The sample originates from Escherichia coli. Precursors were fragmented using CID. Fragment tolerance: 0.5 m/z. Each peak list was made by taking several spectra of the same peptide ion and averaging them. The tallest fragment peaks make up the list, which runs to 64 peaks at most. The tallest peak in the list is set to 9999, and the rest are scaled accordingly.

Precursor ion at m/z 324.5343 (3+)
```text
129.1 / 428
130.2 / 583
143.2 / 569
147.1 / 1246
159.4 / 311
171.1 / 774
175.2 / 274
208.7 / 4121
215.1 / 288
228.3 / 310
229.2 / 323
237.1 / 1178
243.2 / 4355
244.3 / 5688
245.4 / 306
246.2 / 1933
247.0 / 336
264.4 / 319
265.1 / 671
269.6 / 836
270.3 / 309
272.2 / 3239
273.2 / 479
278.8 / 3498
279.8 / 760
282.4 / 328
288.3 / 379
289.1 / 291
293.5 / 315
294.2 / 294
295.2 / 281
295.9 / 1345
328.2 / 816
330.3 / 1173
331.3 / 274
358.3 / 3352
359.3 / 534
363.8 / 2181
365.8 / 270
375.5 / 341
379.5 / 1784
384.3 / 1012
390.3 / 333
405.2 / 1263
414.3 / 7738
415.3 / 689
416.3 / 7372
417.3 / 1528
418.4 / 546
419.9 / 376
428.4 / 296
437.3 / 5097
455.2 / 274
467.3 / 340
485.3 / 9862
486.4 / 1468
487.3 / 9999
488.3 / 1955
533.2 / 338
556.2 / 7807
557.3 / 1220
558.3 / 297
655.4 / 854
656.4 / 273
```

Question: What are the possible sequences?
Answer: KGDLAAVAVK (confidence 99%)

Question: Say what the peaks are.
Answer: 129.1: y1-H2O, 147.1: y1, 208.7: y4++, 229.2: y2-NH3, 243.2: b5++, 244.3: y5++, 246.2: y2, 269.6: b6-H2O++, 278.8: b6++, 328.2: b7++, 363.8: b8++, 414.3: b4, 415.3: b4 isotope, 416.3: y4, 417.3: y4 isotope, 467.3: b5-H2O, 485.3: b5, 486.4: b5 isotope, 487.3: y5, 488.3: y5 isotope, 556.2: b6, 557.3: b6 isotope, 655.4: b7, 656.4: b7 isotope

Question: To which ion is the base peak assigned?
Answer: At m/z 487.3: y5, corresponding to the last 5 residues (AVAVK), charge 1+.